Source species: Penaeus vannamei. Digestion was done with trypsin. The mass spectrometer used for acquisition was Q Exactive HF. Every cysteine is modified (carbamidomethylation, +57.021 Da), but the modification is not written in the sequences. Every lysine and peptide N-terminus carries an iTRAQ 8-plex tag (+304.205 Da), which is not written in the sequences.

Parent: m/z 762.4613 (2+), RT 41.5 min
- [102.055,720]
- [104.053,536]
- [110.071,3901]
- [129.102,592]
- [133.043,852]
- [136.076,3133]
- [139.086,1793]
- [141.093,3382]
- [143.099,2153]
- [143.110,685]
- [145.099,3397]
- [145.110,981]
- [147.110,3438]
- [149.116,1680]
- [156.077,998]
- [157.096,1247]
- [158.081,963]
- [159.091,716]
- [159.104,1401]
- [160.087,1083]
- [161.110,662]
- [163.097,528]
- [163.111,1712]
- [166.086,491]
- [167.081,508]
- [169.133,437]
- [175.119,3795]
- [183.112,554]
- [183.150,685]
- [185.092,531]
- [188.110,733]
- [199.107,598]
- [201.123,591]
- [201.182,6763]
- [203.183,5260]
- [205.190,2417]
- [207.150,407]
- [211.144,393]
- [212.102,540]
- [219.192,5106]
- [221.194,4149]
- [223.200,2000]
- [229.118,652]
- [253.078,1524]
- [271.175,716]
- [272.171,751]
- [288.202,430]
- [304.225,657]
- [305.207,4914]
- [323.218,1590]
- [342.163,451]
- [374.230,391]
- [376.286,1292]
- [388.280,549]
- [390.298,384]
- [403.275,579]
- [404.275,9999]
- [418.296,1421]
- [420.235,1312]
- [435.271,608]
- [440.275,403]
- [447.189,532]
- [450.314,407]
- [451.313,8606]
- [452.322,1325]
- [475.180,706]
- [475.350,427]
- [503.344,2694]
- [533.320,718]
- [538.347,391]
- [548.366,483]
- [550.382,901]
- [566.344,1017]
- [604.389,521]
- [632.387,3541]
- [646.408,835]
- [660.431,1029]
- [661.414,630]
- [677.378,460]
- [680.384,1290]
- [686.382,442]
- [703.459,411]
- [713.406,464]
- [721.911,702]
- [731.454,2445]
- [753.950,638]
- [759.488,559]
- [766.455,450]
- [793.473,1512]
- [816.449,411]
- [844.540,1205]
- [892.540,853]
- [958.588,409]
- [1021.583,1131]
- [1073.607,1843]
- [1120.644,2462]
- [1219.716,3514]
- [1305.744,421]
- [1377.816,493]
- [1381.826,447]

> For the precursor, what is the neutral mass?
Applying (m/z − 1.00728) × 2 yields 1522.908 Da.

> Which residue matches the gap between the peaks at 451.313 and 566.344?
The residue mass of aspartate (D) is 115.027, which matches the gap of 115.031.

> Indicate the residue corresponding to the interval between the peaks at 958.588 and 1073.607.
The residue mass of aspartate (D) is 115.027, which matches the gap of 115.019.

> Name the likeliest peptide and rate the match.
VVEVLNDK
Reliability: firm

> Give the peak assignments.
102.055: immonium E, 376.286: a1, 404.275: b1, 451.313: y1, 475.350: a2, 503.344: b2, 566.344: y2, 604.389: a3, 632.387: b3, 680.384: y3, 703.459: a4, 731.454: b4, 753.950: precursor-NH3 2+, 793.473: y4, 844.540: b5, 892.540: y5, 958.588: b6, 1021.583: y6, 1073.607: b7, 1120.644: y7

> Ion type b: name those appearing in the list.
b1, b2, b3, b4, b5, b6 and b7.

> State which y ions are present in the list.
y1, y2, y3, y4, y5, y6 and y7.

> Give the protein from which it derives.
Putative arylsulfatase B (C7M84_019351, A0A3R7LZ14), residues 259 to 266.

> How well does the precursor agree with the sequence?
A theoretical m/z of 762.4663 puts the error at -6.5 ppm.